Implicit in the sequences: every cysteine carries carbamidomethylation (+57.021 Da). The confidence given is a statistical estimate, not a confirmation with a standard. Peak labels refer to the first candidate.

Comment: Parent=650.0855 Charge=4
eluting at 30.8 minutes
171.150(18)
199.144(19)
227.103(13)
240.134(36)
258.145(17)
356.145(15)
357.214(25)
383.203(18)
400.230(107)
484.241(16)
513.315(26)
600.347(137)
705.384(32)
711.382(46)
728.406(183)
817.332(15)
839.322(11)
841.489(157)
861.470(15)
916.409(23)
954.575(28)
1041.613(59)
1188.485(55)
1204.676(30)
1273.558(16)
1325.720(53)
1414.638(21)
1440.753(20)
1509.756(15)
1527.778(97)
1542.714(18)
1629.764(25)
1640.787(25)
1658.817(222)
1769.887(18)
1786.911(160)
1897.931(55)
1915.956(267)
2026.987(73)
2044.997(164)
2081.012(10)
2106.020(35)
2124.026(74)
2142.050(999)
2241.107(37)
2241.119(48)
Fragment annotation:
m/z 400.230: y_3+ +PQR
m/z 513.315: y_4+ +I
m/z 600.347: y_5+ +S
m/z 728.406: y_6+ +Q
m/z 841.489: y_7+ +L
m/z 954.575: y_8+ +I
m/z 1041.613: y_9+ +S
m/z 1204.676: y_10+ +Y
m/z 1440.753: y_12+ +D[Cation:Na]V
m/z 1527.778: y_13+ +S
m/z 1658.817: y_14+ +M
m/z 1786.911: y_15+ +K
m/z 1915.956: y_16+ +E
m/z 2044.997: y_17+ +E
m/z 2142.050: y_18+ +P
m/z 2241.119: y_19+ +V
m/z 258.145: b_3+ +ASV
m/z 357.214: b_4+ +V
m/z 383.203: y_3-NH3+
m/z 711.382: y_6-NH3+
m/z 1509.756: y_13-H2O+
m/z 1769.887: y_15-NH3+
m/z 1897.931: y_16-H2O+
m/z 2026.987: y_17-H2O+
m/z 2124.026: y_18-H2O+
m/z 240.134: b_3-H2O+
m/z 171.150: int. VV-CO
m/z 199.144: int. VV
m/z 227.103: int. PE
m/z 356.145: int. PEE
m/z 484.241: int. PEEK
Assignment: ASVVVPEEKMSDVYSILQSIPQR with a sodium ion in place of a proton (+21.982 Da) (unlocalised)
Conf.: probable, 90%
Protein match: Exostosin-2 (EXT2, Q93063) | Species: Homo sapiens | Precursor neutral mass: 2596.313 Da

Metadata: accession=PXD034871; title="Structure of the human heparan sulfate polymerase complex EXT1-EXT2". Sampled organism(s): Homo sapiens. Sample conditions: strain: FreeStyle 293-F; material: purified recombinant protein complex (EXT1-EXT2); genotype: co-expression of N-terminally truncated EXT1 and EXT2 (His-tagged, secreted); extract: in-gel trypsin digest. The digestion used trypsin. The measurements were made on Q Exactive.